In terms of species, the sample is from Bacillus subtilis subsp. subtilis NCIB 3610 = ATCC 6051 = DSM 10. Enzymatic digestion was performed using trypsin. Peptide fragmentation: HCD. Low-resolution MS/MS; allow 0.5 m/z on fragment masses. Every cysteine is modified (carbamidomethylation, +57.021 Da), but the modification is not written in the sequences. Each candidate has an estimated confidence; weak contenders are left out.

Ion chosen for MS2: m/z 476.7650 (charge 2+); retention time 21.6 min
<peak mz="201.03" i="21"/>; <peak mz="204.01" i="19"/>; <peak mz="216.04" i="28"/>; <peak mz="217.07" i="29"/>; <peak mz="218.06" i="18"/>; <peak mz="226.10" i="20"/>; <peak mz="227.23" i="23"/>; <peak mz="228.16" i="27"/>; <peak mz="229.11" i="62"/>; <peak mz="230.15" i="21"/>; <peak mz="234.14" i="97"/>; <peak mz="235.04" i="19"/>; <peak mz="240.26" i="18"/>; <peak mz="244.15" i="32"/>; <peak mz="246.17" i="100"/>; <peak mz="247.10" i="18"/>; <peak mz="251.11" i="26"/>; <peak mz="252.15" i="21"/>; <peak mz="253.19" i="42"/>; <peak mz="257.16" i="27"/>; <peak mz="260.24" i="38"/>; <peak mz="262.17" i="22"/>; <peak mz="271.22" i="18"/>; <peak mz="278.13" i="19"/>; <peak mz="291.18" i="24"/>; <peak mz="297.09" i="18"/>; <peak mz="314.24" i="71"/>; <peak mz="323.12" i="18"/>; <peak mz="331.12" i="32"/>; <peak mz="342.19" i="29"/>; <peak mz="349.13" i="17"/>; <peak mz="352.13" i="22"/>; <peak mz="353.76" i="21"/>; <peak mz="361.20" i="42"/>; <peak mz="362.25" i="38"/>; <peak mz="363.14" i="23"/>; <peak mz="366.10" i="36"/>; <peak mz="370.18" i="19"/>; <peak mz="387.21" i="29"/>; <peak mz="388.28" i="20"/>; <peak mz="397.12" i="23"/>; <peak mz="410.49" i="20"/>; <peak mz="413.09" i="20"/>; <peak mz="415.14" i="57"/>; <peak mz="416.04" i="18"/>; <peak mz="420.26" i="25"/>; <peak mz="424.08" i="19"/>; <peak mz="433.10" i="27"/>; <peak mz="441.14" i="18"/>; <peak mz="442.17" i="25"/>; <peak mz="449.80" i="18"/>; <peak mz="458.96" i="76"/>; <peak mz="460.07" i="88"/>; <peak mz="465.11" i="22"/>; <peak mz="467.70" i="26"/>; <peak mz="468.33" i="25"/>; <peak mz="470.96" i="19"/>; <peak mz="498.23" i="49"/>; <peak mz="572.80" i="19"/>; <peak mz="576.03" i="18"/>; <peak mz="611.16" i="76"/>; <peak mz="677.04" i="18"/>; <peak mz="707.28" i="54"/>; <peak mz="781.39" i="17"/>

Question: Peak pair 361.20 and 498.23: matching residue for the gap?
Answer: A residue mass of 137.06, that of histidine (H), matches the observed gap of 137.03.

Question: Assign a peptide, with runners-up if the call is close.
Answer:
  GGGGIIHDVK (confidence 99%)

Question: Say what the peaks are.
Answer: y2-H2O (228.16), b4 (229.11), y2 (246.17), b5 (342.19), y3 (361.20), precursor-H2O++ (467.70), y4 (498.23), y5 (611.16), b8 (707.28), y7 (781.39)

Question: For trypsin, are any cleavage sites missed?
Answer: There are none.

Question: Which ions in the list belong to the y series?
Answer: y2, y3, y4, y5 and y7.

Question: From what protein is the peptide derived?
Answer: DNA-directed RNA polymerase subunit beta (rpoB, P37870), residues 882 to 891.